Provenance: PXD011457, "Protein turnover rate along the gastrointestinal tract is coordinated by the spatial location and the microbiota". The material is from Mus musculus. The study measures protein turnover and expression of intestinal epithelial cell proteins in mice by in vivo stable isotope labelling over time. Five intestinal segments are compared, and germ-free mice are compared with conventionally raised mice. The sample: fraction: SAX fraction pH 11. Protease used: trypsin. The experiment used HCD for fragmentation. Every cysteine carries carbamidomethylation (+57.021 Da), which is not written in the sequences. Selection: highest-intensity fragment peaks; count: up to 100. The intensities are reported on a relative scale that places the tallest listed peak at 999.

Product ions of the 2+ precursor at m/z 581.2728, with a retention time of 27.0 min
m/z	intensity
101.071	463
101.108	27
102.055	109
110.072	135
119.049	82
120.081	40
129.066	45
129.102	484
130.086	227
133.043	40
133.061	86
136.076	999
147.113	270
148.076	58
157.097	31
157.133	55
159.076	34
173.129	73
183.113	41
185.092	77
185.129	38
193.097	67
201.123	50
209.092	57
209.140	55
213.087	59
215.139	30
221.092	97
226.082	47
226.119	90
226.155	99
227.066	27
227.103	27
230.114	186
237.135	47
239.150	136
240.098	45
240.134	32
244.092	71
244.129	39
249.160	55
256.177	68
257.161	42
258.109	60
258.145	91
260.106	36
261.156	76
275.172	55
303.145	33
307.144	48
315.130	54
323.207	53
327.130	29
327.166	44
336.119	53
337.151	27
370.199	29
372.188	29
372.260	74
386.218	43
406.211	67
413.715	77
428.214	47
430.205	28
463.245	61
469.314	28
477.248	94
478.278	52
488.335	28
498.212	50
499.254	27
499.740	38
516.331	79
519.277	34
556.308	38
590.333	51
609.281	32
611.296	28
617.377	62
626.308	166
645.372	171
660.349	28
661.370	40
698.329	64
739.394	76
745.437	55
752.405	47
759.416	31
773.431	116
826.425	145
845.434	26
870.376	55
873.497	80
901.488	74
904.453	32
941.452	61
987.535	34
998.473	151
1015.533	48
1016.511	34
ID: YGDSLYRCK [0.99]
Modifications: only the fixed ones; Molecular formula: C50H76N14O16S; Error: +2.2 ppm; Bonds covered: 8 of 8; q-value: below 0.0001; Organism: Mus musculus; Observed mass: 1160.531 Da
Fragment assignments:
ion	m/z
immonium K	101.11
y1-H2O	129.10
y1-NH3	130.09
immonium C(cam)	133.04
immonium Y	136.08
y1	147.11
a2	193.10
b2	221.09
y2	307.14
b3	336.12
y5++	370.20
y6++	413.72
y3	463.25
y8++	499.74
y4-NH3	609.28
y4	626.31
y5	739.39
y6	826.43
y7	941.45
y8	998.47